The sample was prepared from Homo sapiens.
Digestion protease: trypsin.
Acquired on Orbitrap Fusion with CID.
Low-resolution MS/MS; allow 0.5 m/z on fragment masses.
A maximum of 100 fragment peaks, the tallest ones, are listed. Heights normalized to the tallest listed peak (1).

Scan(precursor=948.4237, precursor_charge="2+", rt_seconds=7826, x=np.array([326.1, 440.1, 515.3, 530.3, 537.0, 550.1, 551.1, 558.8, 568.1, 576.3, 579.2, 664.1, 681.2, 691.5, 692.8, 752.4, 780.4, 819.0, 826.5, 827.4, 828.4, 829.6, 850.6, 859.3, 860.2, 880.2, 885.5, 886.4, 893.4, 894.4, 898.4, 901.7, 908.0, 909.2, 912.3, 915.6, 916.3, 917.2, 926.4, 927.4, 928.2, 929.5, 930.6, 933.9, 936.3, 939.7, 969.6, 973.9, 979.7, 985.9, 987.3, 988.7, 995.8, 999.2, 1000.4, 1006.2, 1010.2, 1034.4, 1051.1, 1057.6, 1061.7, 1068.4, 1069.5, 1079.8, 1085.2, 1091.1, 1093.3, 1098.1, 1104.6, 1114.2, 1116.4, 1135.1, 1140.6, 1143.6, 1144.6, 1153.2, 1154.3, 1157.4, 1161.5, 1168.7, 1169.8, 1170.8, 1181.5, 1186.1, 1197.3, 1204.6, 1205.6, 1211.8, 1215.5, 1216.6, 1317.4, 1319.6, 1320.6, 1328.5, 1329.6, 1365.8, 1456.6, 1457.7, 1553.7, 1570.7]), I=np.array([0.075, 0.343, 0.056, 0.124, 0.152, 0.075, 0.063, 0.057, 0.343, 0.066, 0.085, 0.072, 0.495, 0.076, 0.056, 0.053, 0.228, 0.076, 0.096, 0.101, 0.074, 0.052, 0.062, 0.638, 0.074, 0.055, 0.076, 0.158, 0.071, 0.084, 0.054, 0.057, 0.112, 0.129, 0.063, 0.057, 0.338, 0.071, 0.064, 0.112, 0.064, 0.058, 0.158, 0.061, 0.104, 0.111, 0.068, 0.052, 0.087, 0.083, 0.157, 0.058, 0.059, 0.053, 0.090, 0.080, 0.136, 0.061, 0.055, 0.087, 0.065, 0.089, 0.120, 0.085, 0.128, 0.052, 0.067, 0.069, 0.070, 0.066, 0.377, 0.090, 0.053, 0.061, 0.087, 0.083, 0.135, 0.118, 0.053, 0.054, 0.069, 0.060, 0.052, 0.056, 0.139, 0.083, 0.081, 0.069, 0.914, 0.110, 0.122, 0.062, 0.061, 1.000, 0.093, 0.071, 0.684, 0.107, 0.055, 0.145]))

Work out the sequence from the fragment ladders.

The precursor at m/z 948.4237 with charge 2+ has a neutral mass of 1894.833 Da.

y series read C-terminus first; origin at water plus a proton (19.018):
y2 326.1: +307.1 = a gap that fits C(+57.02) + F, or C(+57.02) + M(+15.99) (order open)
y3 440.1: +114.0 = N
y4 568.1: +128.0 = Q
y5 681.2: +113.1 = L/I
y6 780.4: +99.2 = V
y7 909.2: +128.8 = E
y8 1010.2: +101.0 = T
y9 1157.4: +147.2 = F
y10 1317.4: +160.0 = C(+57.02)
From the end of the y ladder to the whole peptide (MH+): 578.4 = a gap that fits W + Y, after taking off the terminal +229.16 (order open)

Stepping through the b ions from the N-terminus, beginning from a proton (1.007):
b ion 579.2: +578.2 = a gap that fits W + Y, after taking off the terminal +229.16 (order open)
b ion 886.4: +307.2 = a gap that fits C(+57.02) + F, or C(+57.02) + M(+15.99) (order open)
b ion 987.3: +100.9 = T
b ion 1116.4: +129.1 = E
b ion 1215.5: +99.1 = V
b ion 1328.5: +113.0 = L/I
b ion 1456.6: +128.1 = Q
b ion 1570.7: +114.1 = N
Final b -> MH+ less water: 307.1 = a gap that fits C(+57.02) + F, or C(+57.02) + M(+15.99) (order open)

From these steps alone: (578.2 Da)C[Carbamidomethyl]FTEVLQN(307.1 Da). L is written for L/I.

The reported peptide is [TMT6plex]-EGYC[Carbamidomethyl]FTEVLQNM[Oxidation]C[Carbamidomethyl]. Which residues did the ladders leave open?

[TMT6plex]-EGY accounts for the 578.2 gap (calc. 578.290).
M[Oxidation]C[Carbamidomethyl] accounts for the 307.1 gap (calc. 307.066).
The peptide's calculated mass is 1894.810 Da.

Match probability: 90%
Fragment ions: 326.1 y(2), 440.1 y(3), 550.1 y(4)-H2O, 568.1 y(4), 579.2 b(3), 664.1 y(5)-NH3, 681.2 y(5), 780.4 y(6), 886.4 b(5), 909.2 y(7), 987.3 b(6), 1010.2 y(8), 1116.4 b(7), 1157.4 y(9), 1215.5 b(8), 1216.6 b(8) 13C, 1317.4 y(10), 1328.5 b(9), 1329.6 b(9) 13C, 1456.6 b(10), 1457.7 b(10) 13C, 1553.7 b(11)-NH3, 1570.7 b(11)